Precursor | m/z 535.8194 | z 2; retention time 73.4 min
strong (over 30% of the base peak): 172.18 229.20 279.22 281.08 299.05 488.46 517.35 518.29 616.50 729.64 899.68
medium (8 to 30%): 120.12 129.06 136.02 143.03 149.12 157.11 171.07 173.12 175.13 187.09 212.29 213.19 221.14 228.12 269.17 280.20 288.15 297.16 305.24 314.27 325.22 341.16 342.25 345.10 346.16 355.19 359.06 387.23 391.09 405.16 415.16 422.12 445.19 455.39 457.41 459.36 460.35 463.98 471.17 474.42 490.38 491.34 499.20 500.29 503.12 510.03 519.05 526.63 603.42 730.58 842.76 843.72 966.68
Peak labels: 175.13 y1, 387.23 y3, 488.46 y4, 616.50 y5, 729.64 y6, 842.76 y7, 422.12 y7++, 899.68 y8, 172.18 b2, 229.20 b3, 342.25 b4, 455.39 b5, 325.22 b4-NH3, 314.27 a4, 730.58 y6 M+1, 843.72 y7 M+1
Proposed sequence: NGGILQTVLR - confident, 99%
Modifications: none | Precursor mass error: -0.1 ppm | Matched intensity: 37% | Bonds covered: 7 of 9 | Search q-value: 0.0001 | Protein match: Aconitate hydratase A (acn, Q9RTN7) | Protein's organism: Deinococcus radiodurans | Measured neutral mass: 1069.624 Da | Residues the ladder does not order: N1-G2, V8-L9

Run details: Enzymatic digestion was performed using trypsin. Fragmentation technique: HCD. Fragment masses are of low resolution, good to about 0.5 m/z.